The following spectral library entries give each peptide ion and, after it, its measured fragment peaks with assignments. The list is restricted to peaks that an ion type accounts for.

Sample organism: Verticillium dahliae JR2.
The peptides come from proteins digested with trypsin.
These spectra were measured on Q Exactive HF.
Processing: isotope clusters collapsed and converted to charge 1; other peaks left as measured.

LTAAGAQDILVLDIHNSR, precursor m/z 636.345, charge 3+
185.166 | 91 <int LV-CO>,
187.145 | 400 <a2>,
197.129 | 922 <b2-H2O>,
200.104 | 189 <int AQ>,
201.124 | 156 <int DI-CO>,
213.159 | 94 <int LV>,
215.139 | 326 <b2>,
229.119 | 148 <int DI>,
244.094 | 147 <int QD>,
257.124 | 93 <int GAQ>,
268.166 | 490 <b3-H2O>,
357.176 | 87 <int QDI>,
372.152 | 286 <int GAQD>,
376.192 | 150 <y3>,
513.255 | 332 <y4>,
626.338 | 588 <y5>,
741.371 | 552 <y6>,
854.452 | 999 <y7>,
953.522 | 862 <y8>,
954.514 | 348 <b10>,
1066.601 | 819 <y9>,
1179.693 | 237 <y10>,
1294.707 | 298 <y11>
Estimated confidence: fairly high

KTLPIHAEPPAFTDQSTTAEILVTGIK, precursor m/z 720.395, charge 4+
199.072 | 62 <int TD-H2O>,
201.088 | 45 <int AE>,
201.123 | 43 <y4-NH3(2+)>,
215.140 | 159 <int TL>,
217.082 | 178 <int TD>,
243.135 | 190 <int EI>,
244.093 | 151 <int DQ>,
266.151 | 144 <int PPA>,
302.136 | 62 <int TAE>,
314.172 | 47 <int AEI>,
316.167 | 44 <int PAF>,
317.218 | 212 <y3>,
343.236 | 119 <b3>,
345.141 | 139 <int TDQ>,
413.220 | 49 <int PPAF>,
418.268 | 588 <y4>,
445.758 | 69 <b8(2+)>,
517.337 | 502 <y5>,
548.284 | 201 <int PIHAE>,
553.374 | 64 <b5>,
629.292 | 156 <int PPAFTD>,
630.420 | 701 <y6>,
690.436 | 45 <b6>,
702.384 | 46 <b13(2+)>,
743.504 | 513 <y7>,
759.898 | 44 <b14(2+)>,
761.467 | 53 <b7>,
872.544 | 999 <y8>,
890.511 | 891 <b8>,
943.588 | 777 <y9>,
987.561 | 160 <b9>,
1044.633 | 799 <y10>,
1145.671 | 440 <y11>,
1154.582 | 67 <y22-H2O(2+)>,
1155.653 | 661 <b11>,
1232.701 | 316 <y12>,
1302.724 | 425 <b12>,
1733.887 | 83 <b16>
Estimated confidence: high

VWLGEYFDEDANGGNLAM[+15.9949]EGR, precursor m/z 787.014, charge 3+
172.071 | 63 <int NG>,
175.119 | 164 <y1>,
187.071 | 58 <int GE>,
229.093 | 52 <int NGG>,
232.141 | 325 <y2>,
245.078 | 179 <int DE>,
258.161 | 536 <a2>,
263.102 | 104 <int FD>,
286.155 | 999 <b2>,
300.157 | 149 <int LGE>,
350.135 | 189 <int GEY>,
360.104 | 124 <int DED>,
361.184 | 300 <y3>,
399.237 | 57 <b3>,
426.168 | 54 <int YFD>,
444.219 | 177 <y4-CH4SO>,
507.171 | 56 <int FDED>,
508.221 | 369 <y4>,
515.256 | 504 <y5-CH4SO>,
579.256 | 962 <y5>,
585.298 | 47 <b5>,
628.339 | 186 <y6-CH4SO>,
692.341 | 281 <y6>,
742.387 | 104 <y7-CH4SO>,
748.365 | 67 <b6>,
799.407 | 239 <y8-CH4SO>,
806.378 | 118 <y7>,
856.431 | 370 <y9-CH4SO>,
863.398 | 184 <y8>,
920.427 | 510 <y9>,
970.463 | 233 <y10-CH4SO>,
1034.474 | 255 <y10>,
1088.474 | 46 <y11-NH3>,
1105.504 | 50 <y11>,
1139.497 | 54 <b9>
Estimated confidence: high

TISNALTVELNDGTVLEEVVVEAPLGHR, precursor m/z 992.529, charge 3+
215.139 | 199 <b2>,
229.118 | 45 <int VE>,
243.135 | 76 <int EL>,
268.166 | 49 <int PLG>,
273.119 | 251 <int SNA>,
330.166 | 58 <int TVE>,
372.178 | 57 <int LEE>,
386.202 | 93 <int ISNA>,
443.247 | 52 <int LTVE>,
469.244 | 196 <b5-H2O>,
487.253 | 369 <b5>,
579.337 | 692 <y5>,
582.323 | 87 <b6-H2O>,
583.311 | 49 <b6-NH3>,
650.374 | 695 <y6>,
683.367 | 43 <b7-H2O>,
684.355 | 50 <b7-NH3>,
765.418 | 58 <y14-NH3(2+)>,
779.417 | 771 <y7>,
878.485 | 999 <y8>,
977.553 | 884 <y9>,
1076.622 | 352 <y10>,
1205.665 | 483 <y11>,
1334.705 | 705 <y12>,
1411.695 | 67 <b14-H2O>,
1447.789 | 669 <y13>,
1546.858 | 322 <y14>,
1819.941 | 92 <y17>,
2376.228 | 145 <y22>
Estimated confidence: high

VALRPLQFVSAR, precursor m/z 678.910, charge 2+
112.087 | 12 <immonium R-NH3>,
120.081 | 17 <immonium F>,
143.118 | 17 <a2>,
158.093 | 13 <y1-NH3>,
171.113 | 27 <b2>,
175.119 | 59 <y1>,
316.162 | 18 <y3-NH3>,
423.271 | 12 <b4-NH3>,
440.300 | 45 <b4>,
778.496 | 24 <b7>,
917.521 | 188 <y8>,
925.556 | 22 <b8>,
996.636 | 17 <a9>,
1024.630 | 17 <b9>,
1356.816 | 999 <precursor>
Estimated confidence: high